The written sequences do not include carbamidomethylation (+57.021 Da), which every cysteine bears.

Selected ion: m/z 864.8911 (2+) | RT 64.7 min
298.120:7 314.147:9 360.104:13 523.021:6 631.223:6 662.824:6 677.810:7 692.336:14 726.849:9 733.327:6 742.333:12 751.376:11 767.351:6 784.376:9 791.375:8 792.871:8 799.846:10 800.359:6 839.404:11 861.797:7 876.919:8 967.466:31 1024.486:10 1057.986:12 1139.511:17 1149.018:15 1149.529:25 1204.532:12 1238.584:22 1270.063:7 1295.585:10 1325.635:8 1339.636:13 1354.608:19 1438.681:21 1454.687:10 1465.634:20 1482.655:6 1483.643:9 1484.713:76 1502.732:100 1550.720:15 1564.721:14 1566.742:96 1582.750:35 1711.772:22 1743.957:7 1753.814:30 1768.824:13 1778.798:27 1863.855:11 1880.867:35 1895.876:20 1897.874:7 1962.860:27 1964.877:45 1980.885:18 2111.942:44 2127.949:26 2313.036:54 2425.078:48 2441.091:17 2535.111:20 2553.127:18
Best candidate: GYDVTRFQGDVDEDL (strong, 90%)
Calculated mass: 1727.7639 Da
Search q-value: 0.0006
Protein: E3 ubiquitin-protein ligase NRDP1 (RNF41, Q9H4P4)
Protein positions: 2-16
Taxon: Homo sapiens
Measured neutral mass: 1727.768 Da
Stretches of unproven order: G1-R6, D12-E13, D14-L15
Annotation: 692.336 b6; 839.404 b7; 967.466 b8; 1024.486 b9; 1139.511 b10; 1238.584 b11; 1482.655 b13; 1465.634 b13-NH3

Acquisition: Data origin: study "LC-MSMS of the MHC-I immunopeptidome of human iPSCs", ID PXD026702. Material from Homo sapiens was analysed. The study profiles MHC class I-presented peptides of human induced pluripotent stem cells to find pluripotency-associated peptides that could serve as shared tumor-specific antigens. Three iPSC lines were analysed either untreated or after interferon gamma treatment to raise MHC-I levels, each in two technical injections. The spectra come from peptides that were not subjected to protease digestion. The experiment used Q Exactive HF as its mass spectrometer.